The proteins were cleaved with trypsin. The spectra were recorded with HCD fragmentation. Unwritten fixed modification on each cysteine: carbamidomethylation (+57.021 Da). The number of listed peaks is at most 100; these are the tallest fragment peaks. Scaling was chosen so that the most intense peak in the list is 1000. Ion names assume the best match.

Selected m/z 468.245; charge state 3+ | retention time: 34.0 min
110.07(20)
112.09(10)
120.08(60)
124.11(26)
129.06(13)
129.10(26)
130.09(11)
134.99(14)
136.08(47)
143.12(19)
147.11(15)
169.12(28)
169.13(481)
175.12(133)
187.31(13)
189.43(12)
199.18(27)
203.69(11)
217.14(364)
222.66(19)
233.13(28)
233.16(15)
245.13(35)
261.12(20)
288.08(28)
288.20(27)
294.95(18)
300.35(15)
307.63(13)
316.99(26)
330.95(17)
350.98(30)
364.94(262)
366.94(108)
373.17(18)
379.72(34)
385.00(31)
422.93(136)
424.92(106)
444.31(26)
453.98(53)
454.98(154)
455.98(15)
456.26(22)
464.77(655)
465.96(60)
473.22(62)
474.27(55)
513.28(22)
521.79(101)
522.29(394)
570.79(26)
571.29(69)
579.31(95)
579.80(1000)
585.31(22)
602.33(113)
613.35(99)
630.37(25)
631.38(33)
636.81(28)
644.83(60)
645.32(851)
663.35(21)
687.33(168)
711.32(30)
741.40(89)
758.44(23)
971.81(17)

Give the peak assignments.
[(175.12, "y1 +R"), (444.31, "y3 +LR"), (222.66, "y3(2+)"), (630.37, "y5 +GE"), (379.72, "y6(2+) +Q"), (464.77, "y8(2+) +GI"), (522.29, "y9(2+) +N[Deamidated]"), (579.80, "y10(2+) +D"), (645.32, "y11(2+) +M"), (245.13, "b2 +IM"), (613.35, "y5-NH3"), (741.40, "y6-NH3"), (456.26, "y8-NH3(2+)"), (513.28, "y9-H2O(2+)"), (570.79, "y10-H2O(2+)"), (636.81, "y11-NH3(2+)"), (217.14, "a2"), (288.08, "int. DN[Deamidated]G"), (112.09, "R-NH3 immonium")]

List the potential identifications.
IMDN[Deamidated]GIQGELRR, probability 0.99

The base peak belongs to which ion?
m/z 579.80 is assigned as y10(2+), that is, the last 10 residues (DNGIQGELRR), charge 2+.